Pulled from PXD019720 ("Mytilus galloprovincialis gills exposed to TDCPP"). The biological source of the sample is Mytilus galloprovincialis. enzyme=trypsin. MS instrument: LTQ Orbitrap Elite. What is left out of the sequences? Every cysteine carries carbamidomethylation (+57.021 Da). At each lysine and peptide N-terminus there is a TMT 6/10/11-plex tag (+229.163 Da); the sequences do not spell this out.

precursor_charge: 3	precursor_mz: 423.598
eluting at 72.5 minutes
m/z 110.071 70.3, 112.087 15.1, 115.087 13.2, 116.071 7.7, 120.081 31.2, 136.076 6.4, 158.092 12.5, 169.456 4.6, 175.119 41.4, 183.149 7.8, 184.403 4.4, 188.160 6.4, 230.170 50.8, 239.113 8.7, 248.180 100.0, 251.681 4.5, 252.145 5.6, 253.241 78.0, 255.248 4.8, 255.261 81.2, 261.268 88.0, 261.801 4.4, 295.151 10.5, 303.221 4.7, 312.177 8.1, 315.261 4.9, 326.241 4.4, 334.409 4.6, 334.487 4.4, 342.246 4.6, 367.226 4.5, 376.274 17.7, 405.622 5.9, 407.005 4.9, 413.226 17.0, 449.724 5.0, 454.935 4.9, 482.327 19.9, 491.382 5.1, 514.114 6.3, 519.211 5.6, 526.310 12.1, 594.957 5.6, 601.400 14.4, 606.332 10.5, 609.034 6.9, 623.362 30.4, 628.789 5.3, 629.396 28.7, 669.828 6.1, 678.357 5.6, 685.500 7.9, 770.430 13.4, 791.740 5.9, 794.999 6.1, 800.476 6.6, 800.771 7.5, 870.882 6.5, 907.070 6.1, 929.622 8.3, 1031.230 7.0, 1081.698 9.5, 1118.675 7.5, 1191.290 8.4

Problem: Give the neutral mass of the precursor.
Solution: The calculation (m/z − 1.00728) × 3 returns 1267.772 Da.

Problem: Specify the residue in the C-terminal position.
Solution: Arginine [R].

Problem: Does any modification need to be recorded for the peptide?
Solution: No.

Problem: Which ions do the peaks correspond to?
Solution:
| m/z | ion |
|---|---|
| 175.119 | y1 |
| 312.177 | y2 |
| 413.226 | y3 |
| 526.310 | y4 |
| 623.362 | y5 |
| 770.430 | y6 |
| 158.092 | y1-NH3 |
| 295.151 | y2-NH3 |
| 606.332 | y5-NH3 |
| 482.327 | b2-NH3 |
| 629.396 | b3-NH3 |
| 315.261 | a1 |
| 110.071 | immonium H |
| 112.087 | immonium R-NH3 |
| 120.081 | immonium F |
| 230.170 | cleaved tag |

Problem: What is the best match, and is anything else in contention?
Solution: IRFPLTHR
Conf.: 0.99

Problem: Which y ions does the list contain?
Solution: y1, y2, y3, y4, y5 and y6.

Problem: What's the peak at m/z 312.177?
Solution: Ion y2 is the peak at m/z 312.177: the last 2 residues (HR), charge 1+.

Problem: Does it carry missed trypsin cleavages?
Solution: 1 altogether: after R2.